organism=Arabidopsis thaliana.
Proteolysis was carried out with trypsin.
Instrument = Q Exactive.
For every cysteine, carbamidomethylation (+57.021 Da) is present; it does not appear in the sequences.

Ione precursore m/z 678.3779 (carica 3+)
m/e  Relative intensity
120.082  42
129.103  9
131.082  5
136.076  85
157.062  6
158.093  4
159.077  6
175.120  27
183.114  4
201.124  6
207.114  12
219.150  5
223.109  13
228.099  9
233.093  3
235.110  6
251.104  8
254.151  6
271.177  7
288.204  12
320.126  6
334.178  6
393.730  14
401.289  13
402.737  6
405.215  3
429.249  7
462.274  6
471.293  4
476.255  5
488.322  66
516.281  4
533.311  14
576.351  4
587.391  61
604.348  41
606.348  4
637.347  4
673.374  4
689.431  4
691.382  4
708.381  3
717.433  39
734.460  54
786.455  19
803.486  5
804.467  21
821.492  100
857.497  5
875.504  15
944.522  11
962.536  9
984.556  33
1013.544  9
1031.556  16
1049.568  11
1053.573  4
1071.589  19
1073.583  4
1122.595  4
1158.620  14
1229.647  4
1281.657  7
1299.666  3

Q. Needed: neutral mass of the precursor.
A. 2032.112 Da; that is (m/z − 1.00728) times 3.

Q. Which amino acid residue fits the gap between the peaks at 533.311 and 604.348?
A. Gap: 71.037 | Match: alanine (A) | Residue mass: 71.037

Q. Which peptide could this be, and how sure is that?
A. KGYLAAISASSYSFVSLLR
Reliability: firm

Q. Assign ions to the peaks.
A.
ion	m/z
imm F	120.082
int(SA-CO)	131.082
imm Y	136.076
y1-NH3	158.093
int(SA)	159.077
y1	175.120
int(IS-H2O)	183.114
int(IS)	201.124
int(SF-CO)	207.114
int(SY-CO)	223.109
int(SY-H2O)	233.093
int(SF)	235.110
int(SY)	251.104
y2-NH3	271.177
y2	288.204
int(GYL)	334.178
b8-H2O^2	393.730
y3	401.289
b8^2	402.737
int(GYLA)	405.215
b9-H2O^2	429.249
b4	462.274
y4-NH3	471.293
y4	488.322
b5-NH3	516.281
b5	533.311
a6	576.351
y5	587.391
b6	604.348
b7	717.433
y6	734.460
b8-H2O	786.455
y7-H2O	803.486
b8	804.467
y7	821.492
b9-H2O	857.497
b9	875.504
b10-H2O	944.522
b10	962.536
y8	984.556
b11-H2O	1031.556
b11	1049.568
y9-H2O	1053.573
y9	1071.589
y10	1158.620
b13-H2O	1281.657
b13	1299.666

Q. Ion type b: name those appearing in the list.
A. b4, b5, b6, b7, b8, b9, b10, b11 and b13.

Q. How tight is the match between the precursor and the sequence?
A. The calculated m/z comes out at 678.3737, for an error of +6.2 ppm.

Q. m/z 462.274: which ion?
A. The m/z 462.274 peak is b4, meaning the first 4 residues (KGYL), charge 1+.

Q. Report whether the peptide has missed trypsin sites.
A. 1, located after K1.